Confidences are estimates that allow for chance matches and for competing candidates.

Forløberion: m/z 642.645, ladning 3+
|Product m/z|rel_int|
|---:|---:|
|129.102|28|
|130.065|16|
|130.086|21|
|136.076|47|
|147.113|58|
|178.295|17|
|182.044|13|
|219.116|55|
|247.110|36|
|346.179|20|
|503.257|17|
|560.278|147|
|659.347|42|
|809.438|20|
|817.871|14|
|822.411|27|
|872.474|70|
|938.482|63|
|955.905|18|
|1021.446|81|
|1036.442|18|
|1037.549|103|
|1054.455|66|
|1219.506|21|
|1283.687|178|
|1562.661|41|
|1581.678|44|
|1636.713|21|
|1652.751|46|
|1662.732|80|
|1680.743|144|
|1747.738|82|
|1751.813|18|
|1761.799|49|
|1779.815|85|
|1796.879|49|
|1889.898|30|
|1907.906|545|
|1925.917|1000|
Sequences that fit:
- EGMQLISEKPETEAVVK plus a calcium ion in place of two protons (+37.947 Da), site not determined, toss-up
Measured neutral mass: 1924.913 Da
Fragment assignments: 129.102 y(1)-H2O; 130.086 y(1)-NH3; 147.113 y(1); 872.474 y(8); 1036.442 b(9)-H2O; 1054.455 b(9); 1581.678 b(14); 1652.751 a(15); 1662.732 b(15)-H2O; 1680.743 b(15); 1751.813 a(16); 1761.799 b(16)-H2O; 1779.815 b(16); 1796.879 y(16); 1925.917 parent

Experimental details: Origin (species): Homo sapiens. The sample: strain: Jurkat T cells with Raji B cells; material: cell lysate; extract: Strep-Tactin affinity purification of PD-1 complexes. Peptides were produced with trypsin as the protease. The measurements were made on Orbitrap Fusion Lumos. Multiply charged fragments may be listed at their singly charged m/z, since the data were charge-deconvoluted.